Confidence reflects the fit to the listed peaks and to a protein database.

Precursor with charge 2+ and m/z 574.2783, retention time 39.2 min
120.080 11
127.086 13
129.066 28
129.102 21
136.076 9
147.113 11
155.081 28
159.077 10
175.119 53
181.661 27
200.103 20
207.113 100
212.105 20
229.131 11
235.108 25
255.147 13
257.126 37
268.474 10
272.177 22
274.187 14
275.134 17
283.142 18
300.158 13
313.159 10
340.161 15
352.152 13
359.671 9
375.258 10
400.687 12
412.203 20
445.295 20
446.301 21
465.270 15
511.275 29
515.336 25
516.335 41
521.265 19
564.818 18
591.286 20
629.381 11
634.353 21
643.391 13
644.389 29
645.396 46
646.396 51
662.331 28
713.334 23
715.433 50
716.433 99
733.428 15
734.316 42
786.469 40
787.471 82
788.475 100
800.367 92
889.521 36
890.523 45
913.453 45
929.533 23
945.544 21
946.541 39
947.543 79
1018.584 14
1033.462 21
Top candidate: SFLSSDGHAAR
Assignment confidence: 0.99
Protein match: Siderophore exporter MmpL4 (mmpL4, P9WJV3); Species: Mycobacterium tuberculosis; Neutral mass: 1146.542 Da
Annotated peaks:
175.119 y1
511.275 y5
713.334 y7
800.367 y8
400.687 y8 2+
913.453 y9
235.108 b2
229.131 y2-NH3
207.113 a2
120.080 imm(F)

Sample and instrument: The sample derives from Mycobacterium tuberculosis H37Rv. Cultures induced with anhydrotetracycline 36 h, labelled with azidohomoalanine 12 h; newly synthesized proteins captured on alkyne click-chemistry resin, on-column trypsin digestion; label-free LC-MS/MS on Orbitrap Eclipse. The proteins underwent trypsin digestion. Acquisition instrument: Orbitrap Eclipse.